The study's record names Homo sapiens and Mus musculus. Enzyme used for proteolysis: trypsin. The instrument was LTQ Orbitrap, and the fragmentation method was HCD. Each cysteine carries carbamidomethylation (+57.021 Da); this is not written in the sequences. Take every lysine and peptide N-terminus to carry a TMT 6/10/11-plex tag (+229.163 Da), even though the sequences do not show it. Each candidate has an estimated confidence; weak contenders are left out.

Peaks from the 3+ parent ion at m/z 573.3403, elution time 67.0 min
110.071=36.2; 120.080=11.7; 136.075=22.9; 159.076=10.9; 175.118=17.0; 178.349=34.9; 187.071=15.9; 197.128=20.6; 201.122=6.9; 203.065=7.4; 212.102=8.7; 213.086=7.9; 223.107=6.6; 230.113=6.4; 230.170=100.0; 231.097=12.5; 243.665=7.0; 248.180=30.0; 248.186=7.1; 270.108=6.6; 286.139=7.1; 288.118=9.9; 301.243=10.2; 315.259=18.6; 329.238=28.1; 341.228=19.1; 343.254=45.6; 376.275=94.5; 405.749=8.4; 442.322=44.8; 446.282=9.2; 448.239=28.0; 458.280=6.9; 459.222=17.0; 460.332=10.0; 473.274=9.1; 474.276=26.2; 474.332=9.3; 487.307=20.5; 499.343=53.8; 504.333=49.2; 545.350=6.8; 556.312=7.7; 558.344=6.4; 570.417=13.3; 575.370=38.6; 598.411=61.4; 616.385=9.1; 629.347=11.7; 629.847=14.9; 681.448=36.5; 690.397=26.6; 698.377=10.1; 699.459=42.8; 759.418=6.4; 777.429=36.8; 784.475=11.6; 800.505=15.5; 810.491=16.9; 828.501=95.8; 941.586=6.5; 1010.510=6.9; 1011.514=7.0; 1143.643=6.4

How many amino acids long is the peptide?
12 residues long.

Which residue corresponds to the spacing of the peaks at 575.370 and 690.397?
The match is aspartate (D): gap 115.027, residue mass 115.027.

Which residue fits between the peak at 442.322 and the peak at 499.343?
Delta = 57.021; match: glycine (G) (residue mass 57.021).

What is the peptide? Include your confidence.
  LVGVTELSDAQK	99%

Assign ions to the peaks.
y1 at 376.275, y2 at 504.333, y3 at 575.370, y4 at 690.397, y5 at 777.429, b1 at 343.254, b2 at 442.322, b3 at 499.343, b4 at 598.411, b5 at 699.459, b6 at 828.501, b7 at 941.586, b9 at 1143.643, y2-NH3 at 487.307, y3-NH3 at 558.344, y5-H2O at 759.418, y10-H2O 2+ at 629.847, b5-H2O at 681.448, b6-H2O at 810.491, a1 at 315.259, a4 at 570.417, a6 at 800.505, internal-DA-CO at 159.076, internal-DA at 187.071, internal-VT at 201.122, internal-SD at 203.065, internal-TE-H2O at 213.086, internal-TE at 231.097, whole tag at 230.170

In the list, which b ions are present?
b1, b2, b3, b4, b5, b6, b7 and b9.